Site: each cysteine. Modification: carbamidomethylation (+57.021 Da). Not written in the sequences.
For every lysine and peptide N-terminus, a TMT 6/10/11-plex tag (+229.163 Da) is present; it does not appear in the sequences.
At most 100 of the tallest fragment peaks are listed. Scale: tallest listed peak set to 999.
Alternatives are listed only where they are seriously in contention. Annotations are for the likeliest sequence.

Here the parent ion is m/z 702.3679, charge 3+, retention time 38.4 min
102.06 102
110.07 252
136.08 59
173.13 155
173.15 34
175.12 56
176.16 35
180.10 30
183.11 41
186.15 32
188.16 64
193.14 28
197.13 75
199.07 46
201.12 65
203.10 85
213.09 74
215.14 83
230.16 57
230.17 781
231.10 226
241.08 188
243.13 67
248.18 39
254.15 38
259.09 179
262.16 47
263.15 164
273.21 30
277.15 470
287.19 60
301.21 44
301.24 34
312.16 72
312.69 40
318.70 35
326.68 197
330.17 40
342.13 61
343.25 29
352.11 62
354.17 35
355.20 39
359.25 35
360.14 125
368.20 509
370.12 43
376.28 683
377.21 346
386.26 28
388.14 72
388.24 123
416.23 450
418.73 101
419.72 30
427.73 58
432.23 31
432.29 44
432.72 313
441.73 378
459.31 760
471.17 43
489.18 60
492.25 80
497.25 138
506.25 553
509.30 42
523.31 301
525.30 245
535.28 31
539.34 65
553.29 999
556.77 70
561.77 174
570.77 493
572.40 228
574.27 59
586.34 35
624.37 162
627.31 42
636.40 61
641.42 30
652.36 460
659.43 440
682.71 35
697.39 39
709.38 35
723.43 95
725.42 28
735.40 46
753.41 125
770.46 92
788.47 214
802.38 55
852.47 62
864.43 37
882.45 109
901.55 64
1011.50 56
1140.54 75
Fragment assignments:
376.28,y1
523.31,y2
262.16,y2 2+
636.40,y3
318.70,y3 2+
723.43,y4
852.47,y5
287.19,b1
416.23,b2
553.29,b3
277.15,b3 2+
652.36,b4
326.68,b4 2+
753.41,b5
377.21,b5 2+
882.45,b6
441.73,b6 2+
1011.50,b7
506.25,b7 2+
1140.54,b8
570.77,b8 2+
627.31,b9 2+
359.25,y1-NH3
459.31,y2-CH4SO
230.16,y2-CH4SO 2+
572.40,y3-CH4SO
659.43,y4-CH4SO
788.47,y5-CH4SO
901.55,y6-CH4SO
535.28,b3-H2O
735.40,b5-H2O
368.20,b5-H2O 2+
432.72,b6-H2O 2+
497.25,b7-H2O 2+
561.77,b8-H2O 2+
388.24,a2
525.30,a3
624.37,a4
173.13,int VT-CO
183.11,int VT-H2O
201.12,int VT
203.10,int TE-CO
213.09,int TE-H2O
215.14,int EI-CO
231.10,int TE
241.08,int EE-H2O
243.13,int EI
259.09,int EE
312.16,int VTE-H2O
330.17,int VTE
342.13,int TEE-H2O
360.14,int TEE
370.12,int EEE-H2O
388.14,int EEE
489.18,int TEEE
102.06,imm E
110.07,imm H
230.17,whole tag
Top hit: GEHVTEEEIESLM[+15.9949]K
Assignment confidence: high, 99%
Modifications: oxidation on M13 | Elemental formula: C84[13C]8H151N19[15N]2O32S | Calculated monoisotopic mass: 2104.0764 Da | Matched intensity: 86% | Bond coverage: 13 of 13 | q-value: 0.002 | Species: Mus musculus | Neutral mass: 2104.082 Da | Order not shown by the fragments: none

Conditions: In terms of species, the sample is from Mus musculus. Sample details: strain: C57BL/6 background; material: tibialis anterior muscle; health: mixed: healthy and Duchenne muscular dystrophy models; time: 80 weeks of age; multiplexed genotypes: wild type, mdx, mdx52 (3 mice each); fraction: IEF fraction 38. Protein digestion was performed with trypsin. Fragment spectra were generated by HCD and measured on Q Exactive.